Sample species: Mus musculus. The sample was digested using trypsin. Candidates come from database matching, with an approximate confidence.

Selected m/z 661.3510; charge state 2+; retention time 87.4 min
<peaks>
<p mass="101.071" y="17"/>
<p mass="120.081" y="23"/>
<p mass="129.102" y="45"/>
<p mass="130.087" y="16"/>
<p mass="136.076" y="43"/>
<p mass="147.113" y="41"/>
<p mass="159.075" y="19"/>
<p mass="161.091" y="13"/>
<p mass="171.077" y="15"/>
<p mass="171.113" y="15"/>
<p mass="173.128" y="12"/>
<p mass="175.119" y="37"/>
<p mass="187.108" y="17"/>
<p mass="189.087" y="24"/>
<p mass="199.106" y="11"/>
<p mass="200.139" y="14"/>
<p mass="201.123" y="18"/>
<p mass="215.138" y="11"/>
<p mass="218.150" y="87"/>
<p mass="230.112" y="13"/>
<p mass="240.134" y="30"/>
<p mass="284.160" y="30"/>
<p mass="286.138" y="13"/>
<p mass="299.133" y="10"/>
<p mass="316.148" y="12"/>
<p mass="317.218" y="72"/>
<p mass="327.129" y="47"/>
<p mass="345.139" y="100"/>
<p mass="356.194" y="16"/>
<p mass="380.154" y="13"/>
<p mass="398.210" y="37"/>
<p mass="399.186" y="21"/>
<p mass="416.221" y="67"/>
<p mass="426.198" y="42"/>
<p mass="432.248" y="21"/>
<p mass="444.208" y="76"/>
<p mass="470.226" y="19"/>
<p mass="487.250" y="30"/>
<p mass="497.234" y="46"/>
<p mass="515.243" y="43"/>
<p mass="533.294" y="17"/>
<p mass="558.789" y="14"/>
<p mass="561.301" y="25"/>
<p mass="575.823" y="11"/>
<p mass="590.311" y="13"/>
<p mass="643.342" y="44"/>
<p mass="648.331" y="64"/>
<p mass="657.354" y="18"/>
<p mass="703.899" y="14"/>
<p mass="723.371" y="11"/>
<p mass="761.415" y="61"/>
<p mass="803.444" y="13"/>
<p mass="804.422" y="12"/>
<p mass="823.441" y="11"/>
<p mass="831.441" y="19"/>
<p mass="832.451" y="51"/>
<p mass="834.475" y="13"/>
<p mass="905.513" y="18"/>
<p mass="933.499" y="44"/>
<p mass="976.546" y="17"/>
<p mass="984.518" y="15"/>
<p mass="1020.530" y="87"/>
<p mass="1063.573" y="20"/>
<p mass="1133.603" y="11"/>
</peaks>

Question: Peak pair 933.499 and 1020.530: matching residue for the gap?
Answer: The difference is 87.031, which corresponds to serine (S), residue mass 87.032.

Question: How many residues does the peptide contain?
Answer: 13 residues in total.

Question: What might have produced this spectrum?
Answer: {"TSLSTALSSGLER": "confident, 99%"}

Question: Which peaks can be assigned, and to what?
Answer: a(2)+ = 161.091 | b(2)-H2O+ = 171.077 | y(1)+ = 175.119 | b(2)+ = 189.087 | b(3)-H2O+ = 284.160 | y(5)+ = 561.301 | y(6)+ = 648.331 | y(8)+ = 832.451 | y(9)+ = 933.499 | y(10)+ = 1020.530